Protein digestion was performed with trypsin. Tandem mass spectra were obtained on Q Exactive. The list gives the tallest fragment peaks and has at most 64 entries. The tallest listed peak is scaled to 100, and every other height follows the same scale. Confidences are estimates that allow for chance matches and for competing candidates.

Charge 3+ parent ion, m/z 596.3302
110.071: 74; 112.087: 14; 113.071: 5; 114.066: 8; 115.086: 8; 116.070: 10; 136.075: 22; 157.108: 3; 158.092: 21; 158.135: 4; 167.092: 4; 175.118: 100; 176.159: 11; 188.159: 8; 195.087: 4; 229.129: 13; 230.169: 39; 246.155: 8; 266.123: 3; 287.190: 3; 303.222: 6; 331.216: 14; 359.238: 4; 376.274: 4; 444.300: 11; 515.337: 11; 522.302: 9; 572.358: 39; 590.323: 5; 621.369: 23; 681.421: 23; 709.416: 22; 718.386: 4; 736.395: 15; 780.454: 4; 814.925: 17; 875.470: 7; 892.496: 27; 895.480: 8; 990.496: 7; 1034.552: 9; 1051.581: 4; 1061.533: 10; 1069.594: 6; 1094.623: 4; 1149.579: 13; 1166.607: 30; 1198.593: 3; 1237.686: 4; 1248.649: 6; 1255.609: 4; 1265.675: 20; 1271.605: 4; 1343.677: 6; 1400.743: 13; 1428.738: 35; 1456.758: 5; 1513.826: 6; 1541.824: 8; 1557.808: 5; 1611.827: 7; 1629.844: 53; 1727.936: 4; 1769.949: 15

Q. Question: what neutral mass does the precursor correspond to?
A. That works out to 1785.969 Da: (m/z − 1.00728) × 3.

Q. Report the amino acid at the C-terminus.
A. Arginine, i.e. R.

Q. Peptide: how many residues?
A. Its length is 14 residues.

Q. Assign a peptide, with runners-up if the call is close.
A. (tmt)-TIAGHADRDVYIAR
Estimated confidence: firm

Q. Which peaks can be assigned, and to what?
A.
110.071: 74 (H immonium); 112.087: 14 (R-NH3 immonium); 113.071: 5 (?); 114.066: 8 (?); 115.086: 8 (?); 116.070: 10 (?); 136.075: 22 (Y immonium); 157.108: 3 (y(1)-H2O); 158.092: 21 (y(1)-NH3); 158.135: 4 (?); 167.092: 4 (internal-GH-CO); 175.118: 100 (y(1)); 176.159: 11 (?); 188.159: 8 (?); 195.087: 4 (internal-GH); 229.129: 13 (y(2)-NH3); 230.169: 39 (cleaved tag); 246.155: 8 (y(2)); 266.123: 3 (internal-AGH); 287.190: 3 (?); 303.222: 6 (a(1)); 331.216: 14 (b(1)); 359.238: 4 (y(3)); 376.274: 4 (?); 444.300: 11 (b(2)); 515.337: 11 (b(3)); 522.302: 9 (y(4)); 572.358: 39 (b(4)); 590.323: 5 (prec-H2O(3+)); 621.369: 23 (y(5)); 681.421: 23 (a(5)); 709.416: 22 (b(5)); 718.386: 4 (y(6)-H2O); 736.395: 15 (y(6)); 780.454: 4 (b(6)); 814.925: 17 (?); 875.470: 7 (y(7)-NH3); 892.496: 27 (y(7)); 895.480: 8 (b(7)); 990.496: 7 (y(8)-NH3); 1034.552: 9 (b(8)-NH3); 1051.581: 4 (b(8)); 1061.533: 10 (y(9)-NH3); 1069.594: 6 (?); 1094.623: 4 (?); 1149.579: 13 (b(9)-NH3); 1166.607: 30 (b(9)); 1198.593: 3 (y(10)-NH3); 1237.686: 4 (a(10)); 1248.649: 6 (b(10)-NH3); 1255.609: 4 (y(11)-NH3); 1265.675: 20 (b(10)); 1271.605: 4 (?); 1343.677: 6 (y(12)); 1400.743: 13 (a(11)); 1428.738: 35 (b(11)); 1456.758: 5 (y(13)); 1513.826: 6 (a(12)); 1541.824: 8 (b(12)); 1557.808: 5 (?); 1611.827: 7 (?); 1629.844: 53 (?); 1727.936: 4 (?); 1769.949: 15 (?)

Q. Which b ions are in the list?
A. b1, b2, b3, b4, b5, b6, b7, b8, b9, b10, b11 and b12.